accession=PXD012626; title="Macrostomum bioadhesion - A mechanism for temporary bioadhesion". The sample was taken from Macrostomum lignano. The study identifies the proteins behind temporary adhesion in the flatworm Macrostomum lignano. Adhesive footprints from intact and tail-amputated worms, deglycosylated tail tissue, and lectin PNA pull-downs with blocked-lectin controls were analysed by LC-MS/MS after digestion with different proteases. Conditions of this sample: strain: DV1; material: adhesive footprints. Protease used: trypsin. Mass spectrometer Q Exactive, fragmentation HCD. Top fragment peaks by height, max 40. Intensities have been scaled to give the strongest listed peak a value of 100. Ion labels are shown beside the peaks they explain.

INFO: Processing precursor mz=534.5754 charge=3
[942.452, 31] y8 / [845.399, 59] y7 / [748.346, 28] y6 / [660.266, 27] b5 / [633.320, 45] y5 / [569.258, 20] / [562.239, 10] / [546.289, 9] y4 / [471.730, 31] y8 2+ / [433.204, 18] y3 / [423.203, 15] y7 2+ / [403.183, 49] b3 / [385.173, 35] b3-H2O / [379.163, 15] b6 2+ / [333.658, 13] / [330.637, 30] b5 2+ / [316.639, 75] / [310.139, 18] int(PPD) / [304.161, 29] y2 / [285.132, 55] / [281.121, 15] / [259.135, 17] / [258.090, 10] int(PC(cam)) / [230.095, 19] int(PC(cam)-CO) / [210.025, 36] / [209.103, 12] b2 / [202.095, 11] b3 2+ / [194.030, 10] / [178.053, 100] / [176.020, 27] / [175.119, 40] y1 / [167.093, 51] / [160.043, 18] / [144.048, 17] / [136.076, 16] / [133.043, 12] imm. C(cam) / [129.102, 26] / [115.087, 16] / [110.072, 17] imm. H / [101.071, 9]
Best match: AHH(cam)PC(cam)PPDSIEER (0.65) or something else (0.35)
Measured neutral mass: 1600.704 Da